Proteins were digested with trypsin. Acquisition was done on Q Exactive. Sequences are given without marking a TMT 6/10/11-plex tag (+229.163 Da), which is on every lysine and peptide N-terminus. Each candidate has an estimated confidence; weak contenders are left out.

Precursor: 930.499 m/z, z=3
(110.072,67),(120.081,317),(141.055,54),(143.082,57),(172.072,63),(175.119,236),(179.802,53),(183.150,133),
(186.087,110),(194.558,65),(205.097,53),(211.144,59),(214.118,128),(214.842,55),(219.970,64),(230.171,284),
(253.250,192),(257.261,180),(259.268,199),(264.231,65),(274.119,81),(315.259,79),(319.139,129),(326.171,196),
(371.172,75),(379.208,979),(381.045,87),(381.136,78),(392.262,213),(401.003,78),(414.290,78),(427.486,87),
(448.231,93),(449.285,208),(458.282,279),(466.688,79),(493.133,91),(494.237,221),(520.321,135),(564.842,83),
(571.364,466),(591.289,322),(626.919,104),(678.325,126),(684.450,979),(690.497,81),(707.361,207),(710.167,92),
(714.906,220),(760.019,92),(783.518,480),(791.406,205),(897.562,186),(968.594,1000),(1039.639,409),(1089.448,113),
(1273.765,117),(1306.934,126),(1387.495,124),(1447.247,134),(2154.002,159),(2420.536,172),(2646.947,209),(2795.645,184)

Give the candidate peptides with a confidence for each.
IDILVNAAAGNFLAAAEDLSPN(deam)GFR
Reliability: 99%

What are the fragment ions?
120.081 immonium F
143.082 internal AA
172.072 internal GN
175.119 y1+
186.087 internal NA
205.097 internal GF
214.118 internal VN
230.171 whole tag
315.259 a1+
319.139 internal GNF
379.208 y3+
458.282 b2+
494.237 y4+
571.364 b3+
591.289 y5+
678.325 y6+
684.450 b4+
783.518 b5+
791.406 y7+
897.562 b6+
968.594 b7+
1039.639 b8+

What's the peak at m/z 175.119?
m/z 175.119 is identified as y1+, representing the last residue (R), charge 1+.